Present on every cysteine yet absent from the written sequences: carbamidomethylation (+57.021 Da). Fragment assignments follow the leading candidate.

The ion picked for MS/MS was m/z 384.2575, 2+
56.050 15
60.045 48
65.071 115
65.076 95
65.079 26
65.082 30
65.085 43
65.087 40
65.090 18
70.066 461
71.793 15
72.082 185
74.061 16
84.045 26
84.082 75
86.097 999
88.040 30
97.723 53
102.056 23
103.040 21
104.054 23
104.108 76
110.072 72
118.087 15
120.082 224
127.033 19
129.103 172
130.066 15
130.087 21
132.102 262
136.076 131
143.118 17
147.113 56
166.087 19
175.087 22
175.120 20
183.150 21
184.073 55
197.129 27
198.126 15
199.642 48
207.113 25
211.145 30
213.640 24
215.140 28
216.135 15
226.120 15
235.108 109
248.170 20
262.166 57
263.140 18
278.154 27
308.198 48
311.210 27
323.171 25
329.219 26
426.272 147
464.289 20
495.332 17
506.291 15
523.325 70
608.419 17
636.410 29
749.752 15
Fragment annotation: y1 at 132.102 | b2 at 216.135 | b3 at 329.219 | b4 at 426.272 | b4 2+ at 213.640 | b5 at 523.325 | b5 2+ at 262.166 | b6 at 636.410 | b2-H2O at 198.126 | b3-H2O at 311.210 | a1 at 60.045 | a5 at 495.332 | internal-LP-CO at 183.150 | internal-LP at 211.145 | internal-LPP at 308.198 | immonium P at 70.066 | immonium K-NH3 at 84.082 | immonium L/I at 86.097
Top candidate: SKLPPIL (85%)
Mods: none | Bond coverage: 5 of 6 | Observed mass: 766.500 Da | Residues the ladder does not order: S1-K2

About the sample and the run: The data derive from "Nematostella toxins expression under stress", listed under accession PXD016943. Sample organism: Nematostella vectensis. The sample: material: whole polyps (3 females pooled); strain: North Carolina population; treatment: control (20 °C, normal conditions). Proteins were cut into peptides with trypsin. Fragmentation by HCD; spectra measured on Q Exactive.